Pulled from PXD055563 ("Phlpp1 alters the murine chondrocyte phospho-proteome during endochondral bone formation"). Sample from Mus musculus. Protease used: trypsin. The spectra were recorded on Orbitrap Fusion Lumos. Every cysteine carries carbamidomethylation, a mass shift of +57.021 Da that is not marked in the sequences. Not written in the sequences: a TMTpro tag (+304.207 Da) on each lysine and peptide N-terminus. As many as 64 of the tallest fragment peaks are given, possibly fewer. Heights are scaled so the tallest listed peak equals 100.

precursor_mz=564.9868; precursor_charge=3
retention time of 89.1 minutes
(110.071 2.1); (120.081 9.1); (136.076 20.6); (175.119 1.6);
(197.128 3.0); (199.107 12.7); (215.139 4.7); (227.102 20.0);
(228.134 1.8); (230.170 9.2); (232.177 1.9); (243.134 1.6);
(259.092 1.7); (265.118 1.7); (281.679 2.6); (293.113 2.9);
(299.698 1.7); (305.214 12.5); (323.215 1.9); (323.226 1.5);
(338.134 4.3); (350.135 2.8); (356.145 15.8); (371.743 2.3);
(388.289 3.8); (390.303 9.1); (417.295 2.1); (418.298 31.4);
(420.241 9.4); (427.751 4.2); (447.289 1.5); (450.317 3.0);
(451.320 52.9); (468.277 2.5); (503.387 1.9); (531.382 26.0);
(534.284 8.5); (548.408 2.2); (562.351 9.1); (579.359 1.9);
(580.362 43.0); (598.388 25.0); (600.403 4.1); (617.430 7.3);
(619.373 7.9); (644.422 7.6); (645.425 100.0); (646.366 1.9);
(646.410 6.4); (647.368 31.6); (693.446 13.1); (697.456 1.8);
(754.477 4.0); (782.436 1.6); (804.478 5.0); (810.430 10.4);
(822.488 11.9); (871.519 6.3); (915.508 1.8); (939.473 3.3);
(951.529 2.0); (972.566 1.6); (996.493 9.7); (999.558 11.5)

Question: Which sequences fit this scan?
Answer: N(+0.98)GGIYEGVFK, 0.99

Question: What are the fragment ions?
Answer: 120.081 (imm(F)) | 136.076 (imm(Y)) | 228.134 (internal-GGI) | 299.698 (y2++) | 305.214 (tag ion) | 350.135 (internal-YEG) | 420.241 (b1+) | 451.320 (y1+) | 534.284 (b3+) | 598.388 (y2+) | 619.373 (a4+) | 647.368 (b4+) | 697.456 (y3+) | 754.477 (y4+) | 782.436 (a5+) | 810.430 (b5+) | 939.473 (b6+) | 996.493 (b7+)

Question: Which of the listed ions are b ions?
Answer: b1, b3, b4, b5, b6 and b7.

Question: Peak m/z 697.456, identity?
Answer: That's y3+ at m/z 697.456, in other words the last 3 residues (VFK), charge 1+.